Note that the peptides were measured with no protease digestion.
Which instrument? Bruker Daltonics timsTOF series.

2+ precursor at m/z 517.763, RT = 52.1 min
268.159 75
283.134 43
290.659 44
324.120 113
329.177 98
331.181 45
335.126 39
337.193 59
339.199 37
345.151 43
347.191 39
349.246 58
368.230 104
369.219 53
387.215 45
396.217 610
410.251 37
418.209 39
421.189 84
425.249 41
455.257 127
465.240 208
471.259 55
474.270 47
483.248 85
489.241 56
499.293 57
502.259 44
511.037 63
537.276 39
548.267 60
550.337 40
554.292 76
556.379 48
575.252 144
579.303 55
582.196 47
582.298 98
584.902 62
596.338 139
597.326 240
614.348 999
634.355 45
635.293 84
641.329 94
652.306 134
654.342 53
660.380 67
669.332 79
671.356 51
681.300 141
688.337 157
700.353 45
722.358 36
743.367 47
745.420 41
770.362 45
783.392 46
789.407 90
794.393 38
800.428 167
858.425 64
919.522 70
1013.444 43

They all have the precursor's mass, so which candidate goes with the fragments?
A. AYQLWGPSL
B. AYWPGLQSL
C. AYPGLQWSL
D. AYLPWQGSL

B; AYWPGLQSL. Matched b and y ions stand at 1 for A, 6 for B, 2 for C and 1 for D.

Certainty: 99%
Annotated peaks: 329.177 = y3-H2O; 347.191 = y3; 396.217 = PGLQ internal; 421.189 = b3; 483.248 = PGLQS internal; 499.293 = y5-H2O; 575.252 = b5; 596.338 = y6-H2O; 597.326 = y6-NH3; 614.348 = y6; 688.337 = b6; 783.392 = y7-NH3; 800.428 = y7